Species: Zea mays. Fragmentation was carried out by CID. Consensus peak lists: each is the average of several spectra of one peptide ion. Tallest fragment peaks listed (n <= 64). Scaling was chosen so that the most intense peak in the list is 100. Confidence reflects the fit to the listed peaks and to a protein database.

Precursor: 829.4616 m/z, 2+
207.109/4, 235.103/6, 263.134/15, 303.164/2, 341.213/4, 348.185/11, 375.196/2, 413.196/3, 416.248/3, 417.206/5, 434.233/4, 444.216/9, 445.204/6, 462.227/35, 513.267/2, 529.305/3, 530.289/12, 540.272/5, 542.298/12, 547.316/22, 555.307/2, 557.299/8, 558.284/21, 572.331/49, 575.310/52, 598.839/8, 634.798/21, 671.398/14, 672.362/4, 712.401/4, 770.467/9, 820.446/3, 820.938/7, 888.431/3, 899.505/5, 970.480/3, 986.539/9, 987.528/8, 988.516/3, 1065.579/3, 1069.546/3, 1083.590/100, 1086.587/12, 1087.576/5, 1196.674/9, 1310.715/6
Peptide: SFLNLPSEVVPNTLK
Certainty: high
Elemental formula: C76H124N18O23 | Calculated mass: 1656.9087 Da | Share of listed intensity explained: 84% | Bonds covered: 9 of 14 | Order not fixed by the main ion series: S1-F2, P11-K15
Ion assignments: y5 at 572.331; y6 +V at 671.398; y7 +V at 770.467; y8 +E at 899.505; y9 +S at 986.539; y10 +P at 1083.590; y10^2 at 542.298; y11 +L at 1196.674; y11^2 at 598.839; y12 +N at 1310.715; y13^2 +L at 712.401; b2 +SF at 235.103; b3 +L at 348.185; b4 +N at 462.227; b5 +L at 575.310; b6 +P at 672.362; b8 +SE at 888.431; y5-NH3 at 555.307; y10-H2O at 1065.579; b4-H2O at 444.216; b4-NH3 at 445.204; b5-H2O at 557.299; b5-NH3 at 558.284; b9-NH3 at 970.480; b10-NH3 at 1069.546; a2 at 207.109; a4 at 434.233; a5 at 547.316; precursor-H2O^2 at 820.446; precursor-NH3^2 at 820.938; internal LNL at 341.213; internal FLN at 375.196; internal PSEV at 413.196; y9+i at 987.528; y9+2i at 988.516